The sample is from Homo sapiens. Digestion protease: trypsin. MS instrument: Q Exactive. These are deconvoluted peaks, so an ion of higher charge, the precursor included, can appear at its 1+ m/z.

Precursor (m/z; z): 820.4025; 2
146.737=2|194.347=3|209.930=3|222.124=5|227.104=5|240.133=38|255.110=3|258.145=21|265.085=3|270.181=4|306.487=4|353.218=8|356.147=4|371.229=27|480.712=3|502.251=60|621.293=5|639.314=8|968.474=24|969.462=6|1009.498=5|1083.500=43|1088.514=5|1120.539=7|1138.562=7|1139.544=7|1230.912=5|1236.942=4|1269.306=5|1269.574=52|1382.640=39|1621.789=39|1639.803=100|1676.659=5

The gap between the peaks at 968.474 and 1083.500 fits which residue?
The match is aspartate (D): gap 115.026, residue mass 115.027.

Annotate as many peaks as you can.
mz,ion
227.104,int PE
240.133,b2-H2O
258.145,b2
353.218,b3-H2O
356.147,int PEE
371.229,b3
502.251,y4
621.293,y5-H2O
639.314,y5
968.474,y8
1083.500,y9
1120.539,b9-H2O
1138.562,b9
1269.574,y10
1382.640,y11
1639.803,prec

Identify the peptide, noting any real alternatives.
EKLWDSELHPEEK
Posterior probability: 0.99